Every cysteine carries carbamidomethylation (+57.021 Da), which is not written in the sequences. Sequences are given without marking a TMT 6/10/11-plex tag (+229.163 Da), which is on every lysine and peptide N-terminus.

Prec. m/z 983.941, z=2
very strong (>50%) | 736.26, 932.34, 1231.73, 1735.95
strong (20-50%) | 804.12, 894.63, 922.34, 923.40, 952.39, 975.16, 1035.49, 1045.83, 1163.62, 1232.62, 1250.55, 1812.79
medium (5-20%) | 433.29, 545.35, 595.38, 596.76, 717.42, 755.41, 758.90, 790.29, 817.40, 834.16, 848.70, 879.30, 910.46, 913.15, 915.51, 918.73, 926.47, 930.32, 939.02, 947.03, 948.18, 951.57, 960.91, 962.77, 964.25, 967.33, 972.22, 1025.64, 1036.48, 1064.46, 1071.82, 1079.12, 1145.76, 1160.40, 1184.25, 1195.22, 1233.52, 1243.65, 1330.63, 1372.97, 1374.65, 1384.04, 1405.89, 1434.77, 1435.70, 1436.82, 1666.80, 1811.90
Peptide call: ACCDWIQSPSWDGR [0.99]
Chemical formula: C81[13C]4H124N23[15N]O26S2 | Intensity explained: 52% | Backbone bonds with an ion: 8 of 13 | Precursor neutral mass: 1965.867 Da | Termini: one end was not made by the enzyme
Assigned peaks:
m/z 717.42: y6
m/z 804.12: y7
m/z 932.34: y8
m/z 1231.73: y10
m/z 1666.80: y13
m/z 834.16: y13^2+
m/z 736.26: b4
m/z 922.34: b5
m/z 1035.49: b6
m/z 1163.62: b7
m/z 1250.55: b8
m/z 1434.77: b10
m/z 1735.95: b12
m/z 915.51: y8-NH3
m/z 1330.63: b9-NH3
m/z 433.29: a2
m/z 975.16: precursor-H2O^2+
m/z 923.40: b5 M+1
m/z 1036.48: b6 M+1
m/z 1435.70: b10 M+1

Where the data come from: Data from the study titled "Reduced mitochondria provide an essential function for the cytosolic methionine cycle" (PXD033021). Source species: Paratrimastix pyriformis. Conditions of this sample: material: cells; tmt channels: differential centrifugation subcellular fractions (LOPIT). The peptides result from digestion with trypsin. Tandem mass spectra were obtained on Orbitrap Fusion by means of CID fragmentation. Fragment masses are of low resolution, good to about 0.5 m/z.